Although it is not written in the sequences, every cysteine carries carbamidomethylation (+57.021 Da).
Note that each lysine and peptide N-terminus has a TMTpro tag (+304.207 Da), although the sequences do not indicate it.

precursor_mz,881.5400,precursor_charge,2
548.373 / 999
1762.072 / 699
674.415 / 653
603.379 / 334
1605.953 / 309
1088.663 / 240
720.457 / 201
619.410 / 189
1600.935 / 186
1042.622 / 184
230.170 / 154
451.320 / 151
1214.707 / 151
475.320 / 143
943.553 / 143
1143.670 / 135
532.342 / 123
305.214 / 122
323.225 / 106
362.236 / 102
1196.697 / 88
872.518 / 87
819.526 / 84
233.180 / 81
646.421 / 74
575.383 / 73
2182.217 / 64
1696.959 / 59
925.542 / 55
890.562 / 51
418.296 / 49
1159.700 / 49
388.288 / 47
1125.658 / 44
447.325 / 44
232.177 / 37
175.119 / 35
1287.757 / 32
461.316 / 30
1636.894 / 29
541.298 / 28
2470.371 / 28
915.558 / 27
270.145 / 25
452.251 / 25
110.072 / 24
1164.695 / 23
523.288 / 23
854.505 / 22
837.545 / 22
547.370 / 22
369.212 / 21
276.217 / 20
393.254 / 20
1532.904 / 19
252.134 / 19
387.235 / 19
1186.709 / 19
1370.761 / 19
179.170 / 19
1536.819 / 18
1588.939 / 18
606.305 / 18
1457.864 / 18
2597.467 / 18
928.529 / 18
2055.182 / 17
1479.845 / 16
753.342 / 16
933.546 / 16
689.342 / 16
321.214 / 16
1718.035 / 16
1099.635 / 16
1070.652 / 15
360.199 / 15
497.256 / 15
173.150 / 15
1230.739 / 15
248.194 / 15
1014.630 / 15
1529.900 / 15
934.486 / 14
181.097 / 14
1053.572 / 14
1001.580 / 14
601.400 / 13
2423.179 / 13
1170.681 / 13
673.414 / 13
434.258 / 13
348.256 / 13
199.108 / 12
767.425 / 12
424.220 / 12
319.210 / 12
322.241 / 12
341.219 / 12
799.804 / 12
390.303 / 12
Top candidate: GLGAAPTAVTAPK (secure, 99%)
Modified residues: only the fixed ones | Elemental formula: C67[13C]14H138N16[15N]4O22 | Intensity explained: 74% | Measured neutral mass: 1761.065 Da | Order not shown by the fragments: P6-T7
Annotation:
181.097,internal PT-18
199.108,internal PT
252.134,internal APT-18
270.145,internal APT
305.214,cleaved tag
362.236,b1
369.212,internal PTAV
447.325,a2
451.320,y1
475.320,b2
532.342,b3
541.298,internal PTAVTA
548.373,y2
575.383,a4
601.400,y3-18
603.379,b4
619.410,y3
646.421,a5
674.415,b5
720.457,y4
819.526,y5
854.505,b7-18
872.518,b7
890.562,y6
915.558,a8
925.542,b8-18
943.553,b8
1014.630,a9
1042.622,b9
1070.652,y8-18
1088.663,y8
1125.658,b10-18
1143.670,b10
1159.700,y9
1186.709,a11
1196.697,b11-18
1214.707,b11
1230.739,y10
1287.757,y11
1762.072,parent

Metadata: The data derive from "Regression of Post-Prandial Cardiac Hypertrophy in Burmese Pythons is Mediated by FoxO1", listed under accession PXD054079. The sample was prepared from Python bivittatus. Cleavage enzyme: trypsin. Instrument = Q Exactive HF-X. Where isotope peaks gave a fragment's charge, it was converted to its singly charged m/z.